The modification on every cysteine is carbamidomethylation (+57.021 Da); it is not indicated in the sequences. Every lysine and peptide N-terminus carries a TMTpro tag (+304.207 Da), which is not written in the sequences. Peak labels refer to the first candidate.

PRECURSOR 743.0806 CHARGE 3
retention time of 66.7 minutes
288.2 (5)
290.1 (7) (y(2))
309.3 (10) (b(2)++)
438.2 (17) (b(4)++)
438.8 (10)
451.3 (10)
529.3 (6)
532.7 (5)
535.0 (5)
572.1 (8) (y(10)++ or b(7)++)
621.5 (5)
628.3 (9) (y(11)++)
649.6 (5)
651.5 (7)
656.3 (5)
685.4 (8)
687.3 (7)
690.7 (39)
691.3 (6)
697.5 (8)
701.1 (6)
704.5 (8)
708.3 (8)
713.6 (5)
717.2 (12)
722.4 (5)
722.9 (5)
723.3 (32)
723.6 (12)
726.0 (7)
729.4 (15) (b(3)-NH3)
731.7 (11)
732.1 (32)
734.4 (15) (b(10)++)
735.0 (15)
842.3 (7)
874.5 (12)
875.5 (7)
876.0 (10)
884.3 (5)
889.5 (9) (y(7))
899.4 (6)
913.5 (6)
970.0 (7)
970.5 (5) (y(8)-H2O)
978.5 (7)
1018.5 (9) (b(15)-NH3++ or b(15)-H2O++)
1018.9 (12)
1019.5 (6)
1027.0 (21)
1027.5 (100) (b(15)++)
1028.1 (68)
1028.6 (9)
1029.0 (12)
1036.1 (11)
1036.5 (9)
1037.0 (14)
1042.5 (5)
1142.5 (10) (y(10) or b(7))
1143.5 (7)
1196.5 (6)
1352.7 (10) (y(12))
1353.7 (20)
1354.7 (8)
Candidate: RREEPLGPVQQMVLDR [0.99]
Formula: C89[13C]7H164N28[15N]2O28S | Calculated mass: 2226.2228 Da | Error: -1.3 ppm | Share of listed intensity explained: 28% | Bond coverage: 7 of 15 | Protein match: Oxidoreductase (KY5_6677, A0A291QJS7) | Order not shown by the fragments: R1-R2, L6-V9, Q11-L14

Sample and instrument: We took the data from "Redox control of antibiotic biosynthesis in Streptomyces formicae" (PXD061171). Organism: Streptomyces formicae. Conditions of this sample: material: whole-cell biomass; medium: SFM agar; time: 5 days growth. Protease used: trypsin. Mass spectrometer Orbitrap Eclipse, fragmentation CID. Expect fragment mass errors of up to 0.5 m/z.